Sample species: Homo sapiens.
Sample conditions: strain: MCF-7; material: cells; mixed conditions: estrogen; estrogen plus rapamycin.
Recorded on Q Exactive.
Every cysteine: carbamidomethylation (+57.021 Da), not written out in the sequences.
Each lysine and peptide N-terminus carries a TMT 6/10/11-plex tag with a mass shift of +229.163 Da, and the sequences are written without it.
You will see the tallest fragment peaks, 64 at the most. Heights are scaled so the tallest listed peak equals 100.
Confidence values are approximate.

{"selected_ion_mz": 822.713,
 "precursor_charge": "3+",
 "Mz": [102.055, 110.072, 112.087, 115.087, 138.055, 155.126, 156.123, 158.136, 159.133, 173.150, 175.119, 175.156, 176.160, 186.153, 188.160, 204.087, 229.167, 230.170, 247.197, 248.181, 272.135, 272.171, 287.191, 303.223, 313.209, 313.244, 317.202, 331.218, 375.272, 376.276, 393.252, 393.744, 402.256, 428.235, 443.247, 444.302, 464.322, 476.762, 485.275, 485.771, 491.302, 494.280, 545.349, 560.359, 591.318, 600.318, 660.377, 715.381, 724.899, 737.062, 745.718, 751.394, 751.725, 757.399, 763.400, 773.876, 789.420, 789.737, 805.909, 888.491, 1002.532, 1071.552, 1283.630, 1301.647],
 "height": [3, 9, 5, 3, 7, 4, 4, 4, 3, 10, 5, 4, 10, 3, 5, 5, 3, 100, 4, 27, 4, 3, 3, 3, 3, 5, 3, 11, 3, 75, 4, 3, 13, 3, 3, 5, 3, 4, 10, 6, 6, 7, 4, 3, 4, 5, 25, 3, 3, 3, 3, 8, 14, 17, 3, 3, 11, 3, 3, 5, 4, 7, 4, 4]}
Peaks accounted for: y1 = 376.276; y2 = 491.302; y4++ = 402.256; b1 = 331.218; b2 = 444.302; b3 = 545.349; b4 = 660.377; b5 = 789.420; b6 = 888.491; b7 = 1002.532; y4-H2O++ = 393.252; y4-NH3++ = 393.744; y6-H3PO4++ = 494.280; y8-H3PO4++ = 600.318; b8-H3PO4 = 1071.552; b10-H3PO4 = 1283.630; a1 = 303.223; int. DRR = 428.235; imm. E = 102.055; imm. R-NH3 = 112.087; tag ion = 230.170
Proposed sequence: TLTDEVNS[Phospho]PDS[Phospho]DRRDK
Assignment confidence: 0.99
Modifications: phosphorylation on S8 and phosphorylation on S11; Calculated monoisotopic mass: 2465.1242 Da; Cleavages seen: 10 of 15; Source protein: SWI/SNF complex subunit SMARCC2 (SMARCC2, Q8TAQ2); Species: Homo sapiens; Observed mass: 2465.117 Da